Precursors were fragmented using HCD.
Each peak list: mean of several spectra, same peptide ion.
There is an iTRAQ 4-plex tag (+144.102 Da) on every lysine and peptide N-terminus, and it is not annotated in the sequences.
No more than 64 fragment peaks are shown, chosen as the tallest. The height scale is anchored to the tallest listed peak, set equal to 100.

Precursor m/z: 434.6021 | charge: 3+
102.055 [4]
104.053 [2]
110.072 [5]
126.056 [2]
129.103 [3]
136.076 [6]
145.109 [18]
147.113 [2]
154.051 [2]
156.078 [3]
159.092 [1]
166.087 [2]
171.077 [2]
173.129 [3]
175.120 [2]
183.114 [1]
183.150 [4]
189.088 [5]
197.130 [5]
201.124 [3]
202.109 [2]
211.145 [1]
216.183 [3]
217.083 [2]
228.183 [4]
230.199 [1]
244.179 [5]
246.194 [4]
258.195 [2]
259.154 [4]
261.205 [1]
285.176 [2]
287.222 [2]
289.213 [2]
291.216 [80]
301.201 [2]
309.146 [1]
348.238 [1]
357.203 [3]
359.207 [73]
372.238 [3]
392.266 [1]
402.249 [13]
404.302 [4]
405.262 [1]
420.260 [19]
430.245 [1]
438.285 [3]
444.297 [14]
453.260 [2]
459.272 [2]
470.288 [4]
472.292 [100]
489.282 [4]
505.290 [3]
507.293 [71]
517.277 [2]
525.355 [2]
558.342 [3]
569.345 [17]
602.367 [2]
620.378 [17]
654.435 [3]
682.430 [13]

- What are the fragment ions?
  immonium E 102.055 | cleaved tag 145.109 | int. IS-CO 173.129 | int. IS-H2O 183.114 | int. LP-CO 183.150 | int. SE-CO 189.088 | int. IS 201.124 | int. LP 211.145 | a1 216.183 | int. SE 217.083 | b1 244.179 | y1 291.216 | b2 359.207 | y2-H2O 402.249 | y2 420.260 | a3 444.297 | b3 472.292 | y3-H2O 489.282 | y3 507.293 | b4 569.345 | y4-H2O 602.367 | y4 620.378 | a5 654.435 | b5 682.430

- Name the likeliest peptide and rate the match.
  VDLPIISEK
Assignment confidence: 0.99
Alternative assignments: none

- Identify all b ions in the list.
  b1, b2, b3, b4 and b5.

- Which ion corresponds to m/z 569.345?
  m/z 569.345 represents b4, namely the first 4 residues (VDLP), charge 1+.

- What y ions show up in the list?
  y1, y2, y3 and y4.